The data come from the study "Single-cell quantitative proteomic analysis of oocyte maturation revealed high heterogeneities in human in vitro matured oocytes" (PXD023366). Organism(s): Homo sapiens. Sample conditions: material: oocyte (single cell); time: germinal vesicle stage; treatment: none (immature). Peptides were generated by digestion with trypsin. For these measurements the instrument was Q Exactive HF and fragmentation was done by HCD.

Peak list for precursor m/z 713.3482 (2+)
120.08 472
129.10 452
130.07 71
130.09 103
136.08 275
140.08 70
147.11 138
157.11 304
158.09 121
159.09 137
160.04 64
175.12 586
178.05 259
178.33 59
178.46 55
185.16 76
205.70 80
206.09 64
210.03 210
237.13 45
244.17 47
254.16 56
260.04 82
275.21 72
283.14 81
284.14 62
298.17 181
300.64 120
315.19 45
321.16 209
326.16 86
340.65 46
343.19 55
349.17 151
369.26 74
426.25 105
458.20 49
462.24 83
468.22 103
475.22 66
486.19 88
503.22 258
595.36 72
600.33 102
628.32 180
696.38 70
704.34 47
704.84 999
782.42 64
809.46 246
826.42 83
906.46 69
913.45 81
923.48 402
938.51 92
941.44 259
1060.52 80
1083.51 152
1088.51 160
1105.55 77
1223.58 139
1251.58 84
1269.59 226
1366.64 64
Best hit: RWC(cam)PPPFFYR
Confidence: very high, 99%
Modifications: carbamidomethylation on C3 | Monoisotopic mass: 1424.6812 Da | Source protein: Y-box-binding protein 2 (YBX2, Q9Y2T7) | Organism: Homo sapiens | Neutral mass: 1424.682 Da | Stretches of unproven order: P6-F7
Fragment assignments: [(120.08, "F immonium"), (136.08, "Y immonium"), (157.11, "y1-H2O"), (158.09, "y1-NH3"), (159.09, "W immonium"), (175.12, "y1"), (315.19, "a2"), (321.16, "y2-NH3"), (326.16, "b2-NH3"), (340.65, "b5-NH3 2+"), (343.19, "b2"), (349.17, "b5 2+"), (462.24, "y7 2+"), (468.22, "y3-NH3"), (475.22, "a3"), (486.19, "b3-NH3"), (503.22, "b3"), (704.34, "precursor-H2O 2+"), (704.84, "precursor-NH3 2+"), (826.42, "y6"), (906.46, "y7-NH3"), (913.45, "a7"), (923.48, "y7"), (941.44, "b7"), (1060.52, "a8"), (1083.51, "y8"), (1088.51, "b8"), (1223.58, "a9"), (1251.58, "b9"), (1269.59, "y9")]